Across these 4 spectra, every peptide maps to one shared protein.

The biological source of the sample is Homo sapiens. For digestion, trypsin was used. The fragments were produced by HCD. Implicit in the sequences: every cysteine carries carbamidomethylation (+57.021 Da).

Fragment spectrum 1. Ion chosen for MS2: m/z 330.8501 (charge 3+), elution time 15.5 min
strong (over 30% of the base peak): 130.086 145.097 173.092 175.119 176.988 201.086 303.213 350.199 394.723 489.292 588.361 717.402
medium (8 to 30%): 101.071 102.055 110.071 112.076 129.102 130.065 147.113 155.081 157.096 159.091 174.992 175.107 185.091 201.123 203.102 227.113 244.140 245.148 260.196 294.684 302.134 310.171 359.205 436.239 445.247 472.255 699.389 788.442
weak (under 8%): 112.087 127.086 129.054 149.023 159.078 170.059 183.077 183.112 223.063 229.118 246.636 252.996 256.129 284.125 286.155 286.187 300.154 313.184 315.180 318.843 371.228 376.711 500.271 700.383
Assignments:
y1 +R: 175.119
y2 +K: 303.213
y3 +W: 489.292
y3^2+: 245.148
y4 +V: 588.361
y4^2+: 294.684
y5 +E: 717.402
y5^2+: 359.205
y6 +A: 788.442
y6^2+: 394.723
y7^2+ +T: 445.247
b2 +TT: 203.102
y2-NH3: 286.187
y5-H2O: 699.389
y5-NH3: 700.383
y5-H2O^2+: 350.199
y7-H2O^2+: 436.239
b2-H2O: 185.091
b3-H2O: 256.129
a2: 175.107
internal TA-CO: 145.097
internal TA-H2O: 155.081
internal TA: 173.092
internal AE-H2O: 183.077
internal AE: 201.086
internal EV-CO: 201.123
internal EV: 229.118
internal TAE-H2O: 284.125
internal VW: 286.155
internal AEV: 300.154
internal TAE: 302.134
internal WK: 315.180
imm E: 102.055
imm R-NH3: 112.087
imm W: 159.091
Sequence: TTAEVWKR
Confidence: 0.99

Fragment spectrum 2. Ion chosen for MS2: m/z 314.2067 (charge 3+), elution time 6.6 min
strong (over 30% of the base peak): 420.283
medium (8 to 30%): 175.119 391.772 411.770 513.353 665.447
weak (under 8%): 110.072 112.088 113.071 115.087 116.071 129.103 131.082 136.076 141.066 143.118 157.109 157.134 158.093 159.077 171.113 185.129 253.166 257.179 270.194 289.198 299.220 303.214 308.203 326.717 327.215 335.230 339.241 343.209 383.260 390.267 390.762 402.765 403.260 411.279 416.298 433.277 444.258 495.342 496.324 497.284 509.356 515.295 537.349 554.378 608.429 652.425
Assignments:
y1 +R: 175.119
y2 +K: 303.214
y3 +L: 416.298
y4 +P: 513.353
y4^2+: 257.179
y5^2+ +R: 335.230
y6^2+ +L: 391.772
y7^2+ +G: 420.283
b2 +TG: 159.077
y1-H2O: 157.109
y1-NH3: 158.093
y4-H2O: 495.342
y4-NH3: 496.324
y5-NH3: 652.425
y5-NH3^2+: 326.717
y6-NH3^2+: 383.260
y7-NH3^2+: 411.770
b2-H2O: 141.066
a2: 131.082
prec-H2O^3+: 308.203
internal GL-CO: 143.118
internal GL: 171.113
internal LR: 270.194
internal GLR: 327.215
internal PLK: 339.241
imm R-NH3: 112.088
Sequence: TGLRPLKR
Confidence: 0.99

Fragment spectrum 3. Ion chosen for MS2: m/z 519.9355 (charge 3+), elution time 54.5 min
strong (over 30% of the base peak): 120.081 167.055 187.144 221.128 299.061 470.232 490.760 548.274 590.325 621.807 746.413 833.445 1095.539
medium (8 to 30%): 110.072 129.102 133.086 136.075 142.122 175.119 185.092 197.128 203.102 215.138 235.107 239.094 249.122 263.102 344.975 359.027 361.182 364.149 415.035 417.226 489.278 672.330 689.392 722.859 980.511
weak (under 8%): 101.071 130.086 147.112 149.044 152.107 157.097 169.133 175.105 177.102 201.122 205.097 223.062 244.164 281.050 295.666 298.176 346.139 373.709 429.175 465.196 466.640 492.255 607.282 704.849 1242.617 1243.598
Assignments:
y1 +R: 175.119
y3 +AD: 361.182
y4 +K: 489.278
y5 +T: 590.325
y5^2+: 295.666
y6 +V: 689.392
y7 +G: 746.413
y7^2+: 373.709
y8 +S: 833.445
y8^2+: 417.226
y9 +F: 980.511
y9^2+: 490.760
y10 +D: 1095.539
y10^2+: 548.274
y11 +F: 1242.617
y11^2+: 621.807
y12^2+ +T: 672.330
y13^2+ +T: 722.859
b2 +IT: 215.138
b2-H2O: 197.128
b3-H2O: 298.176
a2: 187.144
internal GV-CO: 129.102
internal GV: 157.097
internal TT-CO: 175.105
internal TT-H2O: 185.092
internal VT: 201.122
internal TT: 203.102
internal TF-CO: 221.128
internal FS: 235.107
internal TF: 249.122
internal FD: 263.102
internal TFD-H2O: 346.139
internal TFD: 364.149
internal TTFD: 465.196
imm F: 120.081
Sequence: ITTFDFSGVTKADR
Confidence: 0.99

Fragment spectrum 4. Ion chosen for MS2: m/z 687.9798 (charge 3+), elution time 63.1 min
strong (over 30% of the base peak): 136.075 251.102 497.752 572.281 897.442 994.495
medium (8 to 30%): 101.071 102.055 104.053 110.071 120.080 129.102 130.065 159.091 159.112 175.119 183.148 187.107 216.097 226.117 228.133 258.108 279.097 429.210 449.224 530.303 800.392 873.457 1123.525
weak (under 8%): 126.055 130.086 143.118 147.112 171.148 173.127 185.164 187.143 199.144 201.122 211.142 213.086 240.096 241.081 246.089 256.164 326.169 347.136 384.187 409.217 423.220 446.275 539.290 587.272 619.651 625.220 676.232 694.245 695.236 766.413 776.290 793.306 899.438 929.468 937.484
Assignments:
y1 +R: 175.119
y3 +SF: 409.217
y4 +Y: 572.281
y6 +LD: 800.392
y7 +P: 897.442
y7^2+: 449.224
y8 +P: 994.495
y8^2+: 497.752
b2 +DY: 279.097
b5 +MNT: 625.220
b6-H2O: 694.245
b6-NH3: 695.236
a2: 251.102
internal SV-CO: 159.112
internal PL-CO: 183.148
internal SV: 187.107
internal PL: 211.142
internal NT: 216.097
internal VQ: 228.133
internal QE-H2O: 240.096
internal MN: 246.089
internal QE: 258.108
internal PLD: 326.169
internal MNT: 347.136
internal PPLD: 423.220
imm Q: 101.071
imm E: 102.055
imm M: 104.053
imm F: 120.080
imm Y: 136.075
Sequence: DYMNTSVQEPPLDYSFR
Confidence: 0.99

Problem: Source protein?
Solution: Leucine-rich repeat-containing protein 51 (LRRC51, Q96E66).

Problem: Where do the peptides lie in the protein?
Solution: DYMNTSVQEPPLDYSFR (5-21), TGLRPLKR (36-43), ITTFDFSGVTKADR (156-169), TTAEVWKR (170-177).

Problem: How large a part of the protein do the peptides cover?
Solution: Together they cover 47 out of 192 residues (24%).